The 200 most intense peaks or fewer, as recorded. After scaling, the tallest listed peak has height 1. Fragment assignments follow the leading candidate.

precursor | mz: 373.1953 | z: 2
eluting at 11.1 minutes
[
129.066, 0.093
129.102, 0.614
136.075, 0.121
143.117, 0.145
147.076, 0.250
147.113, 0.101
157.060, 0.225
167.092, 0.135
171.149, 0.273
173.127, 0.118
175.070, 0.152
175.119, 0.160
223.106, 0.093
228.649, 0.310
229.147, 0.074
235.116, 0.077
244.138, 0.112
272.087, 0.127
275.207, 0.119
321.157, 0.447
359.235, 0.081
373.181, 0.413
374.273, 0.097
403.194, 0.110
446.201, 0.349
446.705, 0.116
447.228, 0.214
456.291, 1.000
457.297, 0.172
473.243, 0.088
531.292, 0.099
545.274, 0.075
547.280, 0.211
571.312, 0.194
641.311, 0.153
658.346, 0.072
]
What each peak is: 175.119 = y1 +R, 359.235 = y3 +AI, 456.291 = y4 +P, 228.649 = y4++, 571.312 = y5 +D, 658.346 = y6 +S, 175.070 = b2 +SS, 157.060 = b2-H2O, 272.087 = b3-H2O, 147.076 = a2, 457.297 = y4 M+1
Hits: {"SSDPAIR": "near certain"}
PTMs: none
Elemental formula: C30H52N10O12
Theoretical neutral mass: 744.3766 Da
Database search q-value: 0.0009
Measured neutral mass: 744.376 Da

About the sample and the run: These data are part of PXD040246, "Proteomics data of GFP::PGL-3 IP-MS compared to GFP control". Source species: Caenorhabditis elegans. Sample details: material: embryos; treatment: heat stress (26 °C); extract: GFP-Trap immunoprecipitation. Digestion protease: trypsin. Measured on Orbitrap Exploris 480 (HCD).